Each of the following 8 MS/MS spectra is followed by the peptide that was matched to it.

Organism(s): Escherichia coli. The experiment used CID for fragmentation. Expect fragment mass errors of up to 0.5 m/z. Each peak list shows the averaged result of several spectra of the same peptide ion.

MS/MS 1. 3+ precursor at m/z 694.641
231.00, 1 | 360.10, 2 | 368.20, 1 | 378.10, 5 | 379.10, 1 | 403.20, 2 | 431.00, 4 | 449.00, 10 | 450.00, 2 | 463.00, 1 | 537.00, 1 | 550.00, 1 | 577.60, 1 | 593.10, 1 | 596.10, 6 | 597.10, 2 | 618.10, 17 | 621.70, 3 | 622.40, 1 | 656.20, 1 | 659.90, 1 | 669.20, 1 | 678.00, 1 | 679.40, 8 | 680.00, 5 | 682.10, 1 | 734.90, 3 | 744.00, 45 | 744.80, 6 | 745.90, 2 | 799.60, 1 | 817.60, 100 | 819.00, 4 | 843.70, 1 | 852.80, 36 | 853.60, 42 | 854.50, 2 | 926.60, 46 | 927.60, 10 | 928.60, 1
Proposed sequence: DDFAFEDGLFSGYDAEKR - 0.99
Fragment annotation: 618.10 [y_5] | 621.70 [y_11²⁺] | 679.40 [y_12²⁺] | 744.00 [y_13²⁺] | 817.60 [y_14²⁺] | 852.80 [y_15²⁺] | 926.60 [y_16²⁺] | 378.10 [b_3] | 449.00 [b_4] | 596.10 [b_5] | 734.90 [y_13-H2O²⁺] | 360.10 [b_3-H2O] | 431.00 [b_4-H2O] | 379.10 [b_3 M+1] | 450.00 [b_4 M+1] | 597.10 [b_5 M+1]

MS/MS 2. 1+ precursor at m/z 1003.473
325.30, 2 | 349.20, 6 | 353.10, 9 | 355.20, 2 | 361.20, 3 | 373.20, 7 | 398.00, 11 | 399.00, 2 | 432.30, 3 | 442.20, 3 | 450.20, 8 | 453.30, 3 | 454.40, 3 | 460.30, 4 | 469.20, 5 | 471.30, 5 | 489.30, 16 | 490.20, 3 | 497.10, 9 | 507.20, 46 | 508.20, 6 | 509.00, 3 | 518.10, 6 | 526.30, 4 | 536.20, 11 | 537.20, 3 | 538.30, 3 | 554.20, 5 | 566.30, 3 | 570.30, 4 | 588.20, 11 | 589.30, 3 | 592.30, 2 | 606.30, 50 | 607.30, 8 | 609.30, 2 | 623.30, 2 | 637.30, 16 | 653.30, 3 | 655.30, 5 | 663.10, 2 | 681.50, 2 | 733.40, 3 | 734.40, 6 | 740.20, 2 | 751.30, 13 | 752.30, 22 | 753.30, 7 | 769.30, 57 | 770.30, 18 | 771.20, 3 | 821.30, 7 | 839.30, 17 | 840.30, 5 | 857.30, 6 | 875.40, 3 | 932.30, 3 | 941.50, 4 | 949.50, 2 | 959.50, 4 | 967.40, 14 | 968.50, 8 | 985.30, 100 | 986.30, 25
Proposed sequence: AYYVGTDSK - 0.99
Fragment annotation: 450.20 [y_4] | 507.20 [y_5] | 606.30 [y_6] | 769.30 [y_7] | 398.00 [b_3] | 497.10 [b_4] | 588.20 [y_6-H2O] | 751.30 [y_7-H2O] | 536.20 [b_5-H2O] | 637.30 [b_6-H2O] | 752.30 [b_7-H2O] | 839.30 [b_8-H2O] | 985.30 [prec-H2O] | 399.00 [b_3 M+1] | 508.20 [y_5 M+1] | 537.20 [b_5-H2O M+1] | 589.30 [y_6-H2O M+1] | 607.30 [y_6 M+1] | 753.30 [b_7-H2O M+1] | 840.30 [b_8-H2O M+1]

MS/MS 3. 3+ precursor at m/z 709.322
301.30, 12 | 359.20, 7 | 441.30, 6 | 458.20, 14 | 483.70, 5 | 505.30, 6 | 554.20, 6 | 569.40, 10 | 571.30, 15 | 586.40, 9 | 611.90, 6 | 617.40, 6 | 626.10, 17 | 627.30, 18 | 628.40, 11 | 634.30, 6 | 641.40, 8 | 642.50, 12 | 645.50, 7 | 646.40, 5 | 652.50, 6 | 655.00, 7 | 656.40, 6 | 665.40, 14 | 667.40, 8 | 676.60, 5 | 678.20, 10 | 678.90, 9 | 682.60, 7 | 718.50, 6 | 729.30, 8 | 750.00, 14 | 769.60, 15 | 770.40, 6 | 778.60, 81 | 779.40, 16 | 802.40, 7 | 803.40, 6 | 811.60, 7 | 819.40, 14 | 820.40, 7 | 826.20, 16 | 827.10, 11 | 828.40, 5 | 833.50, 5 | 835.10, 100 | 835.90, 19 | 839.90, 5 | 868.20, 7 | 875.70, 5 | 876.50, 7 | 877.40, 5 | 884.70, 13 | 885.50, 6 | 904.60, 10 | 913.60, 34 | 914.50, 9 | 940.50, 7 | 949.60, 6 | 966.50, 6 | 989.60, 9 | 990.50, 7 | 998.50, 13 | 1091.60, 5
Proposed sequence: DNEVLGTM(+15.99)IGNFQGEGM(+15.99)PGK - 0.99
Fragment annotation: 301.30 [y_3] | 505.30 [y_5] | 634.30 [y_6] | 819.40 [y_8] | 966.50 [y_9] | 483.70 [y_9²⁺] | 569.40 [y_11²⁺] | 626.10 [y_12²⁺] | 750.00 [y_14²⁺] | 778.60 [y_15²⁺] | 835.10 [y_16²⁺] | 884.70 [y_17²⁺] | 359.20 [b_3] | 458.20 [b_4] | 571.30 [b_5] | 729.30 [b_7] | 876.50 [b_8] | 989.60 [b_9] | 718.50 [b_13²⁺] | 839.90 [b_16²⁺] | 913.60 [b_17²⁺] | 769.60 [y_15-H2O²⁺] | 904.60 [b_17-H2O²⁺] | 820.40 [y_8 M+1]

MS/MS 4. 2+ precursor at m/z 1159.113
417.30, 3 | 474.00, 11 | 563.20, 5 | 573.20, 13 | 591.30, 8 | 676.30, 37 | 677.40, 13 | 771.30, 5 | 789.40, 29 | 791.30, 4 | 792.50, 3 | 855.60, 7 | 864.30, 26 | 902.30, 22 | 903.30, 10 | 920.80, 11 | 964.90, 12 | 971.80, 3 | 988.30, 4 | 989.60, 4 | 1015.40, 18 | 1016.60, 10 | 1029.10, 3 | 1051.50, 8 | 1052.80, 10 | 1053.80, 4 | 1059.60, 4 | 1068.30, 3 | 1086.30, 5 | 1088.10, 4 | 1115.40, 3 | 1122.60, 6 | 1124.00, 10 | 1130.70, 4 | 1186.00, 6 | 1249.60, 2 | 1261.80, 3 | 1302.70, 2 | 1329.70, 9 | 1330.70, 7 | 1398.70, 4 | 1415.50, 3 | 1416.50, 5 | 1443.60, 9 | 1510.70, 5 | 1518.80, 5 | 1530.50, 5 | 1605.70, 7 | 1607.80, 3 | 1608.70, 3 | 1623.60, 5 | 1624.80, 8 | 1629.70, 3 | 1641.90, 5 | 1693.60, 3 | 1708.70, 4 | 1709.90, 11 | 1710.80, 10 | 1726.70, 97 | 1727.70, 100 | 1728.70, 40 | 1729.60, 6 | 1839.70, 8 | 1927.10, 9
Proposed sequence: AYGVSLPWNNSLLIIGGETAGGK - 0.99
Fragment annotation: 676.30 [y_8] | 789.40 [y_9] | 902.30 [y_10] | 1015.40 [y_11] | 1329.70 [y_14] | 1443.60 [y_15] | 1629.70 [y_16] | 1726.70 [y_17] | 864.30 [y_17²⁺] | 920.80 [y_18²⁺] | 1927.10 [y_19] | 1124.00 [y_22²⁺] | 591.30 [b_6] | 988.30 [b_9] | 1302.70 [b_12] | 1415.50 [b_13] | 1641.90 [b_15] | 771.30 [y_9-H2O] | 1709.90 [y_17-NH3] | 573.20 [b_6-H2O] | 1398.70 [b_13-NH3] | 1510.70 [b_14-H2O] | 1624.80 [b_15-NH3] | 563.20 [a_6] | 677.40 [y_8 M+1] | 903.30 [y_10 M+1] | 1016.60 [y_11 M+1] | 1330.70 [y_14 M+1] | 1710.80 [y_17-NH3 M+1] | 1727.70 [y_17 M+1]

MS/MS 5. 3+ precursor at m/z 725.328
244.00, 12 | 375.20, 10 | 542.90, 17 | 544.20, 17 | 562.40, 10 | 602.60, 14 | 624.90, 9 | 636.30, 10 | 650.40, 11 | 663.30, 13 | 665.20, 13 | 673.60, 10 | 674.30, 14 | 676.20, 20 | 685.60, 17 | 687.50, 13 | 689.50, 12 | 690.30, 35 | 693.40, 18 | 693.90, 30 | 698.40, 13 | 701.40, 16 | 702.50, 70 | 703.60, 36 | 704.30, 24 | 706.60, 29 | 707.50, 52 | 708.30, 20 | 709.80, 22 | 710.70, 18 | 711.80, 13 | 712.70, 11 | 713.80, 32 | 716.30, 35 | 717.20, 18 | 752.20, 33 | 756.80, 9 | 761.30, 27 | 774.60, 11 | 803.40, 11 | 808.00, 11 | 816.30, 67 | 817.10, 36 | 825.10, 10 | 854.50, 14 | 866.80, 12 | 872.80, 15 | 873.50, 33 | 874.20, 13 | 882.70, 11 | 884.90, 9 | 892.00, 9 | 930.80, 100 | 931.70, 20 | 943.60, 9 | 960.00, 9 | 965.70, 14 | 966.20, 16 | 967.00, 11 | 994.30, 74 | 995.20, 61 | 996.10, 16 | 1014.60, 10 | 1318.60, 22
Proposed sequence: DAGADIEVGEDWISLDM(+15.99)HGK - 0.99
Fragment annotation: 716.30 [y_6] | 803.40 [y_7] | 674.30 [y_11²⁺] | 702.50 [y_12²⁺] | 752.20 [y_13²⁺] | 816.30 [y_14²⁺] | 872.80 [y_15²⁺] | 930.80 [y_16²⁺] | 966.20 [y_17²⁺] | 994.30 [y_18²⁺] | 244.00 [b_3] | 1014.60 [b_19²⁺] | 698.40 [y_6-H2O] | 717.20 [y_6 M+1]

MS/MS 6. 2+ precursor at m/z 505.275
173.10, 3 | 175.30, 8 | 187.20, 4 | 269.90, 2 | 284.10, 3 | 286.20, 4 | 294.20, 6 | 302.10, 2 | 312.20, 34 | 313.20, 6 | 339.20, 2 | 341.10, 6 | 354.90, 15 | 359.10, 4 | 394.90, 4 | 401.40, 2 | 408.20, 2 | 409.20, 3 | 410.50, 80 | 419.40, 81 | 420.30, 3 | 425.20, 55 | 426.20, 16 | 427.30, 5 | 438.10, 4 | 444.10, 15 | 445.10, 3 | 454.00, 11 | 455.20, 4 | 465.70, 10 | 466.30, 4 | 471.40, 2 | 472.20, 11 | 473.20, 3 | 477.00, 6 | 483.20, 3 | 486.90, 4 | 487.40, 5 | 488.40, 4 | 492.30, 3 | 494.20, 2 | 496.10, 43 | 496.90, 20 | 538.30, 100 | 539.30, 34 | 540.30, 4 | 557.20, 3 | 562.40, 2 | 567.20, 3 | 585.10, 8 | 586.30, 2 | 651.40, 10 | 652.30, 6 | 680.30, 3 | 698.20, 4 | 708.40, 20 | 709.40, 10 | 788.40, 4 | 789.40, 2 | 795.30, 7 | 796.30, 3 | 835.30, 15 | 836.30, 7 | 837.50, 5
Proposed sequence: GDEGILLHR - 0.99
Fragment annotation: 312.20 [y_2] | 425.20 [y_3] | 538.30 [y_4] | 651.40 [y_5] | 708.40 [y_6] | 354.90 [y_6²⁺] | 419.40 [y_7²⁺] | 173.10 [b_2] | 302.10 [b_3] | 359.10 [b_4] | 472.20 [b_5] | 835.30 [b_8] | 294.20 [y_2-H2O] | 408.20 [y_3-NH3] | 284.10 [b_3-H2O] | 341.10 [b_4-H2O] | 567.20 [b_6-H2O] | 680.30 [b_7-H2O] | 496.10 [prec-H2O²⁺] | 426.20 [y_3 M+1] | 473.20 [b_5 M+1] | 539.30 [y_4 M+1] | 709.40 [y_6 M+1] | 836.30 [b_8 M+1]

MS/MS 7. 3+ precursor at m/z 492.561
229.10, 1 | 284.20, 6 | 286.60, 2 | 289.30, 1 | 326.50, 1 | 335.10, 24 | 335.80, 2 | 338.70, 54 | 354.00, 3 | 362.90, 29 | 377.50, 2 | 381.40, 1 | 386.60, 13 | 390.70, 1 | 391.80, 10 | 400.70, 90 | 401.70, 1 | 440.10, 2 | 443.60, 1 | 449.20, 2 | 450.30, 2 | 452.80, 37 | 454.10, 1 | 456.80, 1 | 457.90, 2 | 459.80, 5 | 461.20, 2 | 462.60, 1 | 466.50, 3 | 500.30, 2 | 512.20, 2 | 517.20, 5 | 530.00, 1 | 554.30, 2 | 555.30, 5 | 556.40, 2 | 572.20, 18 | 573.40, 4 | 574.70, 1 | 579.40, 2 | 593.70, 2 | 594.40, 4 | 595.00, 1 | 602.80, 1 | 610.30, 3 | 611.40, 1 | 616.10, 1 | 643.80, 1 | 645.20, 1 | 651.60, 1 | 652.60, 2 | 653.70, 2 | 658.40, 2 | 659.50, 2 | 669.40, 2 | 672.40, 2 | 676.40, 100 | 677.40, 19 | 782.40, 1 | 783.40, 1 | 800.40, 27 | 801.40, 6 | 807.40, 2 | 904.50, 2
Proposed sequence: C(+57.02)KPGEPMPEATMK - 0.99
Fragment annotation: 450.30 [y_4] | 676.40 [y_6] | 338.70 [y_6²⁺] | 904.50 [y_8] | 452.80 [y_8²⁺] | 517.20 [y_9²⁺] | 594.40 [y_11²⁺] | 572.20 [b_5] | 335.10 [b_6²⁺] | 800.40 [b_7] | 400.70 [b_7²⁺] | 449.20 [b_8²⁺] | 554.30 [b_5-H2O] | 555.30 [b_5-NH3] | 391.80 [b_7-H2O²⁺] | 556.40 [b_5-NH3 M+1] | 677.40 [y_6 M+1] | 801.40 [b_7 M+1]

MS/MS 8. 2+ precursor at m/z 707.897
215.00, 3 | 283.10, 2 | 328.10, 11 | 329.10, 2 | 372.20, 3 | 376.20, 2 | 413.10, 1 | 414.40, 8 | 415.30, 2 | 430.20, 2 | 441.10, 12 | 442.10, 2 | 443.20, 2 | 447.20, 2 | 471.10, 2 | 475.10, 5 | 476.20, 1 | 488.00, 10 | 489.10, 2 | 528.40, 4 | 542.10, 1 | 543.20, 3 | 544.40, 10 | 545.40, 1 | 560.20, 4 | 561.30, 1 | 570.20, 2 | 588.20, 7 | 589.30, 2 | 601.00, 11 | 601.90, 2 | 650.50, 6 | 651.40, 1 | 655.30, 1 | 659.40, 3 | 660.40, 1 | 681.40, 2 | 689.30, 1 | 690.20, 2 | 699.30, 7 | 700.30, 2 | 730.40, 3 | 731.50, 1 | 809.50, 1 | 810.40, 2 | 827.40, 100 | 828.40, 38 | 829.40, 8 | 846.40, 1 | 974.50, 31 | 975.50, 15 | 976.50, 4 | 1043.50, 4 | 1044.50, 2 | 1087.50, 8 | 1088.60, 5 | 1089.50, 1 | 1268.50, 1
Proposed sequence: DVILFPAMRPQK - 0.99
Fragment annotation: 372.20 [y_3] | 528.40 [y_4] | 659.40 [y_5] | 730.40 [y_6] | 827.40 [y_7] | 414.40 [y_7²⁺] | 974.50 [y_8] | 488.00 [y_8²⁺] | 1087.50 [y_9] | 544.40 [y_9²⁺] | 601.00 [y_10²⁺] | 650.50 [y_11²⁺] | 215.00 [b_2] | 328.10 [b_3] | 441.10 [b_4] | 588.20 [b_5] | 1043.50 [b_9] | 560.20 [a_5] | 442.10 [b_4 M+1] | 589.30 [b_5 M+1] | 660.40 [y_5 M+1] | 731.50 [y_6 M+1] | 828.40 [y_7 M+1] | 975.50 [y_8 M+1] | 1044.50 [b_9 M+1] | 1088.60 [y_9 M+1]